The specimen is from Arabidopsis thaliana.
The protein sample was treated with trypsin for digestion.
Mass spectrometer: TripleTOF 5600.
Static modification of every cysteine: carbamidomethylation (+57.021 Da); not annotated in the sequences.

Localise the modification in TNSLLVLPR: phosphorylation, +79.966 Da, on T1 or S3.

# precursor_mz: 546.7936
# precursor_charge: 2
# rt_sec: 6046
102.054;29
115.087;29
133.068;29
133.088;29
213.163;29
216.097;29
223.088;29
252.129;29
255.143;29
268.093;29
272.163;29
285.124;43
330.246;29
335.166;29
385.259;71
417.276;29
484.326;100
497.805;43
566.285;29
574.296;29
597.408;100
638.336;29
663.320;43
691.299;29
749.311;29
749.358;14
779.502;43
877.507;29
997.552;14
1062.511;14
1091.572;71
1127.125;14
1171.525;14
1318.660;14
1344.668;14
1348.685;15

When tested against b(2) at 216.097 and y(7) at 877.507, the placement at S3 holds and the placement at T1 does not. The site turns out to be S3: TNS[+79.9663]LLVLPR.

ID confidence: 98%
Peak assignments: y(4) at 484.326, y(5) at 597.408, y(3) at 385.259, b(3)-H3PO4 at 285.124, p-H3PO4^2 at 497.805, y(7)-H3PO4 at 779.502, b(2) at 216.097, y(2)-NH3 at 255.143, b(6)-NH3 at 691.299, y(7) at 877.507